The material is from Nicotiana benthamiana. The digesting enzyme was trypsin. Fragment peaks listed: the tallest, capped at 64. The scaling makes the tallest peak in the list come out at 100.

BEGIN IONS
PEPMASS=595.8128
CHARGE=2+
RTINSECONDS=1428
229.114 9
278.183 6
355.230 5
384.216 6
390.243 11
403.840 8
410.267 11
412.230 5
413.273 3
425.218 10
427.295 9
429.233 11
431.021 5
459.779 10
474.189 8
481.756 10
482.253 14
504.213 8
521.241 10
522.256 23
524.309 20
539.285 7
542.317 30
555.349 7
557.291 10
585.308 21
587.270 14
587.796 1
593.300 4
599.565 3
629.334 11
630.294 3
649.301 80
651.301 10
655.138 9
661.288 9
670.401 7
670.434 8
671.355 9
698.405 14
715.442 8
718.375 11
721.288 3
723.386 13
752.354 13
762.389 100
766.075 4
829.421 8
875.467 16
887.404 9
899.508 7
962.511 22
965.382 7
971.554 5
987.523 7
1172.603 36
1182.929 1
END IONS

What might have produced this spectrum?
DLSLLQAQM[+15.9949]R
Confidence: 0.99

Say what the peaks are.
- y6, 762.39
- y5, 649.30
- b5, 542.32
- y8, 962.51
- y5-CH4SO, 585.31
- b5-H2O, 524.31
- y7, 875.47
- b4, 429.23
- y8^2, 481.76
- y4, 521.24
- b2, 229.11
- int. LLQ, 355.23

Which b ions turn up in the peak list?
b2, b4 and b5.

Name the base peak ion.
m/z 762.389 = y6; the last 6 residues (LQAQMR), charge 1+.

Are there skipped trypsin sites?
The peptide contains none.

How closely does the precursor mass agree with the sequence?
By calculation the m/z is 595.8135, which means an error of -1.2 ppm.